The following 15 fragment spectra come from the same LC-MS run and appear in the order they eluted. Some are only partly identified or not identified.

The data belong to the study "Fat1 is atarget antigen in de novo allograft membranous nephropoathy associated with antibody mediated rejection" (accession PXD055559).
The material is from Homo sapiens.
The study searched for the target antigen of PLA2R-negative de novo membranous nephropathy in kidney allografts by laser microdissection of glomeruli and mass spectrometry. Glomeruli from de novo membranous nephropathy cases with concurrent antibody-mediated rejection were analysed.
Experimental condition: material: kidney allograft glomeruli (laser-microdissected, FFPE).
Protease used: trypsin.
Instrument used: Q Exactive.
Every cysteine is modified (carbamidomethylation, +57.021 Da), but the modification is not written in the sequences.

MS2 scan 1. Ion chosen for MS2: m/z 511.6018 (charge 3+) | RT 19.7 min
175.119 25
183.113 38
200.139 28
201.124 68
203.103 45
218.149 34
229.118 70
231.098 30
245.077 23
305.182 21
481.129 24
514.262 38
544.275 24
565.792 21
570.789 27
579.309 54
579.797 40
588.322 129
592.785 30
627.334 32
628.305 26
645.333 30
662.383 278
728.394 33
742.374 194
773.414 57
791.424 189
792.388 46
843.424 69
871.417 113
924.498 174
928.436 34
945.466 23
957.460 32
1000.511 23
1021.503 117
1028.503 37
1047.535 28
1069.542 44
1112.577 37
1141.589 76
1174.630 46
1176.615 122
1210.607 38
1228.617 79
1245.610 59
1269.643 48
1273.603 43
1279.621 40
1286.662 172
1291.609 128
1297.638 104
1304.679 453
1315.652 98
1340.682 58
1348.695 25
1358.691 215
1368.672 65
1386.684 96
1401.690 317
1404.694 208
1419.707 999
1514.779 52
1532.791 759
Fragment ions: 218.149 is y2 +AK, 305.182 is y3 +S, 662.383 is y7, 791.424 is y8 +E, 588.322 is y11²⁺ +LRD, 1304.679 is y12 +E, 1419.707 is y13 +D, 229.118 is b2 +LD, 742.374 is b6, 871.417 is b7 +E, 928.436 is b8 +G, 1141.589 is b10 +K(me)A, 1228.617 is b11 +S, 1315.652 is b12 +S, 1386.684 is b13 +A, 200.139 is y2-H2O, 773.414 is y8-H2O, 1286.662 is y12-H2O, 1401.690 is y13-H2O, 1210.607 is b11-H2O, 1297.638 is b12-H2O, 1368.672 is b13-H2O, 201.124 is a2, 843.424 is a7, 1358.691 is a13, 1532.791 is p, 245.077 is internal DE, 514.262 is internal DELR
Peptide: LDELRDEGK(me)ASSAK
Chance of being right: 0.85
Calculated monoisotopic mass: 1531.7842 Da; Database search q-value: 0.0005; Species: Homo sapiens

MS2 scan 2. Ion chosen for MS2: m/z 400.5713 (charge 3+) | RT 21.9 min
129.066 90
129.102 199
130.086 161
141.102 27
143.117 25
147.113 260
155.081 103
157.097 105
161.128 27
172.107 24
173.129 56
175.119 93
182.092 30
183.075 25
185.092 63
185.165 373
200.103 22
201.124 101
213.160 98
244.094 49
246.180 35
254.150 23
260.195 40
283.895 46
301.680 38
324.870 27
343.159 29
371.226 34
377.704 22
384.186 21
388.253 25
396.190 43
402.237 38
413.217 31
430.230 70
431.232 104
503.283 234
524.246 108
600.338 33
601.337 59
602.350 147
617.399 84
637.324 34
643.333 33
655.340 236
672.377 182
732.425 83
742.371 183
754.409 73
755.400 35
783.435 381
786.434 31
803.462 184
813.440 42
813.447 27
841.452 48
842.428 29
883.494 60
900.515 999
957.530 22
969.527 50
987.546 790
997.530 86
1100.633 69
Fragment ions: 147.113 is y1 +K, 246.180 is y2 +V, 617.399 is y5 +K(me2)TN, 732.425 is y6 +D, 803.462 is y7 +A, 402.237 is y7²⁺, 900.515 is y8 +P, 987.546 is y9 +S, 1100.633 is y10 +L, 213.160 is b2 +VL, 129.102 is y1-H2O, 130.086 is y1-NH3, 786.434 is y7-NH3, 883.494 is y8-NH3, 969.527 is y9-H2O, 185.165 is a2, 157.097 is internal SP-CO, 173.129 is internal LS-CO, 185.092 is internal SP, 201.124 is internal LS, 655.340 is internal PADK(me2)TN
Peptide: VLSPADK(me2)TNVK
Chance of being right: 0.50

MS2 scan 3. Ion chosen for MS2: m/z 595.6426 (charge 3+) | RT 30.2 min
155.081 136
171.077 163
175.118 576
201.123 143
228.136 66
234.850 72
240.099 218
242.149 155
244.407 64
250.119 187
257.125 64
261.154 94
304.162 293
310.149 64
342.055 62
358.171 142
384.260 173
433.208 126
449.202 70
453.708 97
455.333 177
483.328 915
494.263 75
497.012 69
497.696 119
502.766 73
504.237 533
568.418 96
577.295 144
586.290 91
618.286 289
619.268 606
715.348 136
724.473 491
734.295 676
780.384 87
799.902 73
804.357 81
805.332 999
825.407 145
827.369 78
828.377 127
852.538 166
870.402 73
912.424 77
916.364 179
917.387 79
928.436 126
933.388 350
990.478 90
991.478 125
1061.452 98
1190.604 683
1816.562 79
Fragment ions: 175.118 is y1 +R, 304.162 is y2 +E, 433.208 is y3 +E, 504.237 is y4 +A, 619.268 is y5 +D, 734.295 is y6 +D, 805.332 is y7 +A, 933.388 is y8 +Q, 1061.452 is y9 +Q, 384.260 is b3 +K(me)IQ, 483.328 is b4 +V, 724.473 is b6 +LQ, 852.538 is b7 +Q, 916.364 is y8-NH3, 455.333 is a4, 228.136 is internal QV, 242.149 is internal IQ, 257.125 is internal QQ
Peptide: K(me)IQVLQQQADDAEER
Chance of being right: 0.85
Calculated monoisotopic mass: 1783.9064 Da; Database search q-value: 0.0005

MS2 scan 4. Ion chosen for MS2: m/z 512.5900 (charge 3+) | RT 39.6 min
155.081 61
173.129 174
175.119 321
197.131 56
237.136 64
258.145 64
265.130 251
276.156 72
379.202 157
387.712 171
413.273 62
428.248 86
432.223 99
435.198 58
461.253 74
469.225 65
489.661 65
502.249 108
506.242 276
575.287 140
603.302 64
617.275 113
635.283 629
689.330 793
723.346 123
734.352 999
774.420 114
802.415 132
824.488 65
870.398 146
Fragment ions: 175.119 is y1 +R, 506.242 is y4 +AME, 635.283 is y5 +E, 734.352 is y6 +V, 428.248 is b4, 575.287 is b5 +M(ox), 689.330 is b6 +N, 802.415 is b7 +I, 617.275 is y5-H2O, 774.420 is a7
Peptide: VK(me)EGM(ox)NIVEAMER
Chance of being right: 0.70
Also possible: VKE(me)GM(ox)NIVEAMER (prob. 0.15)
Positional isomers that this scan does not fully resolve.
Species: Homo sapiens

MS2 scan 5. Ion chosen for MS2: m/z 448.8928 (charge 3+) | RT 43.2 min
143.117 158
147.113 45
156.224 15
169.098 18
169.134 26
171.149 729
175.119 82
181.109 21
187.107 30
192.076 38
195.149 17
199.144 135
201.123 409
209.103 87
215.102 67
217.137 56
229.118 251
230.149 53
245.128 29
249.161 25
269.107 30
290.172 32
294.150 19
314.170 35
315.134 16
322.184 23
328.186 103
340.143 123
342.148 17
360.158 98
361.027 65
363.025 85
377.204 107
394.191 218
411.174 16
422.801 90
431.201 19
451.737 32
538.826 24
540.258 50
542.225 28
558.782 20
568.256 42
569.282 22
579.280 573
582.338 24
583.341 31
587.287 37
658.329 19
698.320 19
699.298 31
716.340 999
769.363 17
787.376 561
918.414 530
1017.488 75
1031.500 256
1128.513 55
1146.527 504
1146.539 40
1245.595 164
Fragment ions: 290.172 is y2 +K(me)E, 377.204 is y3 +S, 579.280 is y5 +MA, 716.340 is y6 +H, 787.376 is y7 +A, 394.191 is y7²⁺, 918.414 is y8 +M, 1031.500 is y9 +L, 1146.527 is y10 +D, 1245.595 is y11 +V, 199.144 is b2 +VV, 314.170 is b3 +D, 769.363 is y7-H2O, 1128.513 is y10-H2O, 171.149 is a2, 181.109 is internal AH-CO, 187.107 is internal VD-CO, 201.123 is internal DL-CO, 209.103 is internal AH, 215.102 is internal VD, 229.118 is internal DL, 230.149 is internal SK(me), 269.107 is internal HM, 328.186 is internal VDL, 340.143 is internal MAH, 360.158 is internal DLM
Peptide: VVDLMAHMASK(me)E
Chance of being right: 0.70
Also possible: VVDLMAHMASKE(me) (prob. 0.15)
Positional isomers that this scan does not fully resolve.
Species: Homo sapiens

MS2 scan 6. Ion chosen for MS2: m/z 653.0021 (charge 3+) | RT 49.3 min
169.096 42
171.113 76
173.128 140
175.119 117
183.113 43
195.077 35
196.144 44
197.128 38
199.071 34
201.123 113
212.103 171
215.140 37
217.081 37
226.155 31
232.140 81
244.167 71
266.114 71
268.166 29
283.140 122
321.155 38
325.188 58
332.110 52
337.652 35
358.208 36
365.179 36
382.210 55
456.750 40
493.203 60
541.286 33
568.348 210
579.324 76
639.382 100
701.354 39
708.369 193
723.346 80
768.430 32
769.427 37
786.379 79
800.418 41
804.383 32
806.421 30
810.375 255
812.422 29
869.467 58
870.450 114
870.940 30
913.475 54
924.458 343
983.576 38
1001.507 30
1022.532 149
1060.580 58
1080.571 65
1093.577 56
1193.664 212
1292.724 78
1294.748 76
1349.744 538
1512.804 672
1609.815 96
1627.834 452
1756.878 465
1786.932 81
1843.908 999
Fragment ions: 175.119 is y1 +R, 579.324 is y5, 708.369 is y6 +E, 1080.571 is y9 +K(me2)TD, 1193.664 is y10 +L, 1292.724 is y11 +V, 1349.744 is y12 +G, 1512.804 is y13 +Y, 1627.834 is y14 +D, 1756.878 is y15 +E, 1843.908 is y16 +S, 201.123 is b2 +LS, 321.155 is y2-NH3, 1609.815 is y14-H2O, 183.113 is b2-H2O, 173.128 is a2, 171.113 is internal GI, 199.071 is internal SE-H2O, 217.081 is internal SE, 332.110 is internal SED
Peptide: LSEDYGVLK(me2)TDEGIAYR
Chance of being right: 0.90
Calculated monoisotopic mass: 1955.9840 Da; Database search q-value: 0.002; Species: Homo sapiens

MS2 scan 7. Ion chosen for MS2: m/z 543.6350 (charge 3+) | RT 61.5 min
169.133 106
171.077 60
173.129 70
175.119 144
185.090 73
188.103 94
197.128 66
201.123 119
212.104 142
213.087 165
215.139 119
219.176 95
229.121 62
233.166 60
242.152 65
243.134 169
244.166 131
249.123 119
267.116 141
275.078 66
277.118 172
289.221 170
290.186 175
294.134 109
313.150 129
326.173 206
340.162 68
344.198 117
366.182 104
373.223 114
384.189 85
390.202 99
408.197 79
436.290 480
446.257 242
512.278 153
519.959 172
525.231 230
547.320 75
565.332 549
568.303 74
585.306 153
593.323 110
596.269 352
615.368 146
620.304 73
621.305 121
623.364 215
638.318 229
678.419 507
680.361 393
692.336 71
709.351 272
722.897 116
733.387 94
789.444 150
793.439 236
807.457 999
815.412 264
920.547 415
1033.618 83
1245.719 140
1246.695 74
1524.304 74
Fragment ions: 289.221 is y2 +K(me)K, 436.290 is y3 +F, 565.332 is y4 +E, 678.419 is y5 +I, 807.457 is y6 +E, 920.547 is y7 +L, 1033.618 is y8 +I, 1245.719 is y10 +PD, 623.364 is y10²⁺, 519.959 is y13³⁺ +PNT, 384.189 is b4, 596.269 is b6 +PD, 709.351 is b7 +I, 547.320 is y4-H2O, 789.444 is y6-H2O, 366.182 is b4-H2O, 692.336 is b7-NH3, 733.387 is b13-NH3²⁺, 185.090 is internal PD-CO, 212.104 is internal PN, 213.087 is internal PD, 215.139 is internal LE-CO, 243.134 is internal LE, 249.123 is internal EF-CO, 277.118 is internal EF, 290.186 is internal FK(me), 313.150 is internal PNT, 326.173 is internal PDI, 390.202 is internal IEF, 525.231 is internal PNTPD, 638.318 is internal PNTPDI
Peptide: APNTPDILEIEFK(me)K
Chance of being right: 0.80
Also possible: APNTPDILEIEFKK(me) (prob. 0.10)
Positional isomers that this scan does not fully resolve.
Species: Homo sapiens

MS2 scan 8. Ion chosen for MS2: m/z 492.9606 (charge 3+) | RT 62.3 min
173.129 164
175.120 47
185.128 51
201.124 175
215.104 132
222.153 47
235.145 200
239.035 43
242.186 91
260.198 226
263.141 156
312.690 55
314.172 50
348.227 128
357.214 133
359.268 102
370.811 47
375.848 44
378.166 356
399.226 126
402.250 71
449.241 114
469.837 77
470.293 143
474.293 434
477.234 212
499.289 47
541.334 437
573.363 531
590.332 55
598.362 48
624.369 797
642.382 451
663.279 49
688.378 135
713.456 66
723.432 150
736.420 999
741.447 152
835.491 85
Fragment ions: 260.198 is y2 +LK, 359.268 is y3 +V, 474.293 is y4 +D, 573.363 is y5 +V, 736.420 is y6 +Y, 835.491 is y7 +V, 242.186 is b2 +VK(me), 357.214 is b3 +D, 470.293 is b4 +L, 541.334 is b5 +A, 642.382 is b6 +T, 741.447 is b7 +V, 624.369 is b6-H2O, 312.690 is b6-H2O²⁺, 723.432 is b7-H2O, 713.456 is a7, 173.129 is internal TV-CO, 185.128 is internal LA, 201.124 is internal TV, 215.104 is internal VD, 235.145 is internal VY-CO, 263.141 is internal VY, 314.172 is internal VDV, 378.166 is internal YVD, 477.234 is internal VYVD
Peptide: VK(me)DLATVYVDVLK
Chance of being right: 0.85
Calculated monoisotopic mass: 1475.8599 Da; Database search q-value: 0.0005; Species: Homo sapiens

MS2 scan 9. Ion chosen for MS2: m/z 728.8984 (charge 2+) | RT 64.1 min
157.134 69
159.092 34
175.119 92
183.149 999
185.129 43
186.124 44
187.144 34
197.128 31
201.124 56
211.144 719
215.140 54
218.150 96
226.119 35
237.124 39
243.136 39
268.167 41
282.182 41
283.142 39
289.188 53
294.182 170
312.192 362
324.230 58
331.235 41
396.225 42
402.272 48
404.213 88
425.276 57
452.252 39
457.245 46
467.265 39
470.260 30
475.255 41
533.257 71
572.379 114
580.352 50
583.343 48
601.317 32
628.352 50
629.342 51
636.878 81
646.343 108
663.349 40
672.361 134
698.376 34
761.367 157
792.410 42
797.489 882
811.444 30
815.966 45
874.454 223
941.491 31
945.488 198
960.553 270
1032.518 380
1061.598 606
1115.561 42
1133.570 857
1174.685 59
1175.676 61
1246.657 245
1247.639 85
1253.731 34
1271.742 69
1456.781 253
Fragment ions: 218.150 is y2 +AK, 289.188 is y3 +A, 404.213 is y4 +D, 533.257 is y5 +E, 646.343 is y6 +L, 761.367 is y7 +D, 874.454 is y8 +I, 945.488 is y9 +A, 1032.518 is y10 +S, 1133.570 is y11 +T, 1246.657 is y12 +I, 672.361 is y13²⁺ +P, 211.144 is b2 +LP, 324.230 is b3 +I, 425.276 is b4 +T, 583.343 is b6 +SA, 811.444 is b8 +ID, 201.124 is y2-NH3, 1115.561 is y11-H2O, 663.349 is y13-H2O²⁺, 183.149 is a2, 1456.781 is p, 157.134 is internal AI-CO, 185.129 is internal AI, 187.144 is internal IT-CO, 197.128 is internal IT-H2O, 215.140 is internal IT, 243.136 is internal LE, 294.182 is internal PIT-H2O, 312.192 is internal PIT, 470.260 is internal PITSA
Peptide: LPITSAIDLEDAAK
Chance of being right: 0.99
Calculated monoisotopic mass: 1455.7821 Da; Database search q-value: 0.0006; Species: Homo sapiens; Peptide ends: one end was not made by the enzyme

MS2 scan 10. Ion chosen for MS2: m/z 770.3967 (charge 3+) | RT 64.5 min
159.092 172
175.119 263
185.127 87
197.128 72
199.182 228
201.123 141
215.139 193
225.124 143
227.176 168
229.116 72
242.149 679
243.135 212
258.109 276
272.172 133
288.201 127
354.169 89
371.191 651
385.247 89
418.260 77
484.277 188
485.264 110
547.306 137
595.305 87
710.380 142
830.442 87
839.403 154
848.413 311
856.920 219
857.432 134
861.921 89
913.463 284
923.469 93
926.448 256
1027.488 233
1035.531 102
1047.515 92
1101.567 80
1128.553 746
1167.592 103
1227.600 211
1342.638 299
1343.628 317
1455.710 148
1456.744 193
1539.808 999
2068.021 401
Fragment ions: 418.260 is y3 +K(me)EK, 547.306 is y4 +E, 710.380 is y5 +Y, 839.403 is y6 +E, 926.448 is y7 +S, 1027.488 is y8 +T, 1128.553 is y9 +T, 1227.600 is y10 +V, 1342.638 is y11 +D, 1455.710 is y12 +L, 856.920 is y14²⁺ +EQ, 913.463 is y15²⁺ +I, 2068.021 is y17 +EI, 242.149 is b2 +IQ, 371.191 is b3 +E, 484.277 is b4 +I, 201.123 is y3-NH3²⁺, 848.413 is y14-NH3²⁺, 225.124 is b2-NH3, 354.169 is b3-NH3, 199.182 is internal II-CO, 215.139 is internal EI-CO, 227.176 is internal II, 229.116 is internal LD, 243.135 is internal EI, 258.109 is internal QE
Peptide: IQEIIEQLDVTTSEYEK(me)EK
Chance of being right: 0.65
Also possible: IQEIIEQLDVTTSEYEKE(me)K (prob. 0.15); IQEIIEQLDVTTSEYEKEK(me) (prob. 0.05)
Positional isomers that this scan does not fully resolve.
Species: Homo sapiens

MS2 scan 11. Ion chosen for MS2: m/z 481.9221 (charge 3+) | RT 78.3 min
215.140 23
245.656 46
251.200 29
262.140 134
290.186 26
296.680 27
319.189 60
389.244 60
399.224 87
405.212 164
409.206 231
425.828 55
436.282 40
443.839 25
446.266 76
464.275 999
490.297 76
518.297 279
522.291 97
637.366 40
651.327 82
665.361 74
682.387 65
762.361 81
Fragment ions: 262.140 is y2 +DK, 409.206 is y3 +F, 522.291 is y4 +I, 651.327 is y5 +E, 290.186 is b2 +FK(me), 405.212 is b3 +D, 518.297 is b4 +I, 665.361 is b5 +F, 762.361 is y6-NH3, 637.366 is a5
Peptide: FK(me)DIFQEIFDK
Chance of being right: 0.85
Calculated monoisotopic mass: 1442.7446 Da; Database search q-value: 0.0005; Species: Homo sapiens

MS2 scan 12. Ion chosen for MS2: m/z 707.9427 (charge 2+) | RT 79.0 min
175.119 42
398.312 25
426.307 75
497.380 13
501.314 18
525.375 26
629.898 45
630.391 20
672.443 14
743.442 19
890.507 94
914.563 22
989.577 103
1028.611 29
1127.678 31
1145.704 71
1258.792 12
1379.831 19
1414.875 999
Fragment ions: 175.119 is y1 +R, 501.314 is y4 +NVI, 743.442 is y6 +LE, 890.507 is y7 +F, 989.577 is y8 +V, 1145.704 is y9 +K(me2), 1258.792 is y10 +L, 629.898 is y10²⁺, 426.307 is b4, 525.375 is b5 +V, 672.443 is b6 +F, 914.563 is b8 +LE, 1028.611 is b9 +N, 1127.678 is b10 +V, 398.312 is a4, 497.380 is a5, 1414.875 is p
Peptide: GVLK(me2)VFLENVIR
Chance of being right: 0.90
Calculated monoisotopic mass: 1413.8708 Da; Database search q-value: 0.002; Species: Homo sapiens

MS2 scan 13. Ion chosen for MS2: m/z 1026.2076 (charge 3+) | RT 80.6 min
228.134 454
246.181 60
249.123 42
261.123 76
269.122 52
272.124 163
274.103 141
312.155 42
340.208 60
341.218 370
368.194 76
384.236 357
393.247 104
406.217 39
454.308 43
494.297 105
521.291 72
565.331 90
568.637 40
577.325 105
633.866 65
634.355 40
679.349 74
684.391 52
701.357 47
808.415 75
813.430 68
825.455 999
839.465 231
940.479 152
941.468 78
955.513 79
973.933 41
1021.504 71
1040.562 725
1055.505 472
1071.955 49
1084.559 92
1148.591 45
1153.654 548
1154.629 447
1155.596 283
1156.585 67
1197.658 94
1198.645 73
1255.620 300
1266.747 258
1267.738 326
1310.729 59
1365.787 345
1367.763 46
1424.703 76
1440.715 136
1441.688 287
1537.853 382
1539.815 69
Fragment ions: 246.181 is y2 +VK, 393.247 is y3 +F, 494.297 is y4 +T, 565.331 is y5 +A, 825.455 is y7 +PY, 940.479 is y8 +D, 1055.505 is y9 +D, 1255.620 is y11 +TV, 1440.715 is y13 +GQ, 1154.629 is y21²⁺, 228.134 is b2 +NI, 341.218 is b3 +I, 454.308 is b4 +L, 1040.562 is b9, 1153.654 is b10 +I, 577.325 is b10²⁺, 1266.747 is b11 +L, 633.866 is b11²⁺, 1365.787 is b12 +V, 1537.853 is b14 +GD, 808.415 is y7-NH3, 249.123 is internal TF, 261.123 is internal PY, 272.124 is internal VGD, 679.349 is internal PYATFV
Peptide: NIILEEGK(me)EILVGDVGQTVDDPYATFVK
Chance of being right: 0.50
Also possible: NIILEEGKE(me)ILVGDVGQTVDDPYATFVK (prob. 0.10); NIILE(me)EGKEILVGDVGQTVDDPYATFVK (prob. 0.10); NIILEE(me)GKEILVGDVGQTVDDPYATFVK (prob. 0.10)
Positional isomers that this scan does not fully resolve.
Species: Homo sapiens

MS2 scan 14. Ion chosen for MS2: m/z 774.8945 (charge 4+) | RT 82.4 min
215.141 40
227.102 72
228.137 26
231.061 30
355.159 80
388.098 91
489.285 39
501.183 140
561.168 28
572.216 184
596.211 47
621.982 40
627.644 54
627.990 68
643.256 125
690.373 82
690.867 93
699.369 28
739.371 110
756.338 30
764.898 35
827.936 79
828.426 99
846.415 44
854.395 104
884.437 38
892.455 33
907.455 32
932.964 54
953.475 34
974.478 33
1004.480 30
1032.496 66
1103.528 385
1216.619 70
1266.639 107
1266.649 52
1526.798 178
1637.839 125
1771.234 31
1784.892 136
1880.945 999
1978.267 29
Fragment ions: 489.285 is y5, 739.371 is y7 +SY, 854.395 is y8 +D, 953.475 is y9 +V, 1266.639 is y12 +GNK(me), 690.373 is y13²⁺ +L, 1526.798 is y14 +F, 827.936 is y15²⁺ +Q, 892.455 is y16²⁺ +E, 1880.945 is y17 +P, 627.644 is y17³⁺, 846.415 is b7, 1032.496 is b8 +W, 1103.528 is b9 +A, 1216.619 is b10 +L, 1637.839 is y15-NH3, 907.455 is b15-NH3²⁺, 227.102 is internal PE, 355.159 is internal PEQ
Peptide: FLVHDSFWALPEQFLGNK(me)VDSYGGSLR
Chance of being right: 0.85
Calculated monoisotopic mass: 3095.5505 Da; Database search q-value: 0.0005; Species: Homo sapiens

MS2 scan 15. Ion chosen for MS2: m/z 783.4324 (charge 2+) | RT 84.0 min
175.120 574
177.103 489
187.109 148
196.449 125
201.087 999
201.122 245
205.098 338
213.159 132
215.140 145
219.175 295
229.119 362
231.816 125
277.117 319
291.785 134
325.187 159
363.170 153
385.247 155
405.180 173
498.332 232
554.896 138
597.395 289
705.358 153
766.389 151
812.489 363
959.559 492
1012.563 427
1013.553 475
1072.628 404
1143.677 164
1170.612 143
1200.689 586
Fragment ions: 385.247 is b3 +LK(me)E, 498.332 is b4 +I, 597.395 is b5 +V, 812.489 is b7 +TN, 959.559 is b8 +F, 1072.628 is b9 +L, 1143.677 is b10 +A, 1200.689 is b11 +G, 201.087 is y2-H2O, 405.180 is y4-H2O, 177.103 is internal GF-CO, 201.122 is internal VT, 205.098 is internal GF, 213.159 is internal IV, 277.117 is internal FE
Peptide: LK(me)EIVTNFLAGFEA
Chance of being right: 0.70
Also possible: LKE(me)IVTNFLAGFEA (prob. 0.15)
Positional isomers that this scan does not fully resolve.
Species: Homo sapiens